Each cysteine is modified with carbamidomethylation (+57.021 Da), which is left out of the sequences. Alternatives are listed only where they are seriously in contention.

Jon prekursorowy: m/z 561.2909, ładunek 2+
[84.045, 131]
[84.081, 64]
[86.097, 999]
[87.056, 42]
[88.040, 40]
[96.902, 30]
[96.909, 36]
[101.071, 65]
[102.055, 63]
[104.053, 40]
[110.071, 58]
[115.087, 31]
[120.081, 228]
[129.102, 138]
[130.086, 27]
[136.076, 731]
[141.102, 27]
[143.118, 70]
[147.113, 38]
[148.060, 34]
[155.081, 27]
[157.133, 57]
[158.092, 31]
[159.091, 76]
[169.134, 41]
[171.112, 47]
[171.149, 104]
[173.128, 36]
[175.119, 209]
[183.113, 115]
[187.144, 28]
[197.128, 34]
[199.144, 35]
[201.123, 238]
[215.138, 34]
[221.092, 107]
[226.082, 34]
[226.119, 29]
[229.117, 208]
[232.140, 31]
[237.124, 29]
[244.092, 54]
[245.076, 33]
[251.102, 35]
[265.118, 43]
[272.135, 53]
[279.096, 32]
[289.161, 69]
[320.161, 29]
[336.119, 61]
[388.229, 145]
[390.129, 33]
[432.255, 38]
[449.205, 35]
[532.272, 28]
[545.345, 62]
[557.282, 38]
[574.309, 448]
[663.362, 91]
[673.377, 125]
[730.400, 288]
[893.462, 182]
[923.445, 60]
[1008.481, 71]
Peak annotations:
175.119,y1
289.161,y2
388.229,y3
574.309,y4
673.377,y5
730.400,y6
893.462,y7
1008.481,y8
229.117,b2
449.205,b4
158.092,y1-NH3
272.135,y2-NH3
557.282,y4-NH3
201.123,a2
221.092,internal YG
251.102,internal DY-CO
279.096,internal DY
320.161,internal YGV
336.119,internal DYG
86.097,immonium L/I
87.056,immonium N
88.040,immonium D
136.076,immonium Y
159.091,immonium W
Proposed peptide: LDYGVWVNR
Est. probability: 99%
PTMs: none
Backbone bonds with an ion: 8 of 8
Observed mass: 1120.567 Da

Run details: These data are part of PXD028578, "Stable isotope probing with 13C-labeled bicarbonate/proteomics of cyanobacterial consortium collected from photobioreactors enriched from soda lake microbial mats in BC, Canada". Organism: Phormidium sp. OSCR. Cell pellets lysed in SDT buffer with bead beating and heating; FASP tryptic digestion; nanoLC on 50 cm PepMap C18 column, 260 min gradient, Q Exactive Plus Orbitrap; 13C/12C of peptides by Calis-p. Sample details: material: cell pellet; treatment: 13C-bicarbonate (2% 13C); setting: stirred photobioreactor, 16:8 h light:dark. Protein cleavage by trypsin. Method used for fragmentation: HCD.